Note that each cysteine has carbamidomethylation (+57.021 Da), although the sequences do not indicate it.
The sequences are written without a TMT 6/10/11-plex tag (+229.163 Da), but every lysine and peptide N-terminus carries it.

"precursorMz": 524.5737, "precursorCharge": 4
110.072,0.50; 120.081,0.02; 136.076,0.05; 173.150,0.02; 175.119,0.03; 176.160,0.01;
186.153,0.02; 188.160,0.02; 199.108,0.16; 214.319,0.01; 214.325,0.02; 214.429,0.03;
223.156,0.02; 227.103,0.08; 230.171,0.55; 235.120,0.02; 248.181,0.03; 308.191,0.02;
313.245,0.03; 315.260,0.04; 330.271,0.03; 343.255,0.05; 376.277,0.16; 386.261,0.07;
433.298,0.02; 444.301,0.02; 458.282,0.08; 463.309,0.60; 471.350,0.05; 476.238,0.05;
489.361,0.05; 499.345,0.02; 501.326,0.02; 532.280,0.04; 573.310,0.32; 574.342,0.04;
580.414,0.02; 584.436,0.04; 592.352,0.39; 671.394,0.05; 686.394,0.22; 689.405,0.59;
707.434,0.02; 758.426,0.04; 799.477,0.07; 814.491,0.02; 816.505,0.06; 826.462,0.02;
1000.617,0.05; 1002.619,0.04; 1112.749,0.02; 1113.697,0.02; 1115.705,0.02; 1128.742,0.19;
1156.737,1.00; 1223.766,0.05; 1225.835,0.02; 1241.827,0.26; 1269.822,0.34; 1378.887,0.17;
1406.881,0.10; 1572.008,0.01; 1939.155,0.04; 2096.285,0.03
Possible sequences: {"IDDLIKLHPESK": "very strong, 99%"}
Theoretical neutral mass: 2094.2657 Da | Error: -0.0 ppm | Intensity explained: 85% | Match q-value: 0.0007 | Protein: T-complex protein 1 subunit alpha (TCP1, P17987) | Precursor neutral mass: 2094.266 Da
Annotated peaks:
  110.072 Imm-H
  199.108 PE-28 internal
  223.156 y2-18^2
  227.103 PE internal
  230.171 cleaved tag
  235.120 HP internal
  315.260 a1
  343.255 b1
  376.277 y1
  458.282 b2
  463.309 y2
  471.350 IK internal
  573.310 b3
  574.342 y3-18
  584.436 LIK internal
  592.352 y3
  671.394 y4-18
  686.394 b4
  689.405 y4
  799.477 b5
  826.462 y5
  1128.742 a6
  1156.737 b6
  1241.827 a7
  1269.822 b7
  1378.887 a8
  1406.881 b8

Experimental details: Material from Homo sapiens was analysed. Experimental condition: strain: iPSC line with NKX2-1 GFP and SFTPC tdTomato reporters; material: iPSC-derived alveolar epithelial type 2 cells; genotype: doxycycline-inducible KRAS G12D in AAVS1; extract: whole proteome; tmt mix: doxycycline vs vehicle. The proteins were cleaved with trypsin. Data were collected on Q Exactive HF-X. Fragment peaks have been charge-reduced to 1+ wherever their charge could be determined.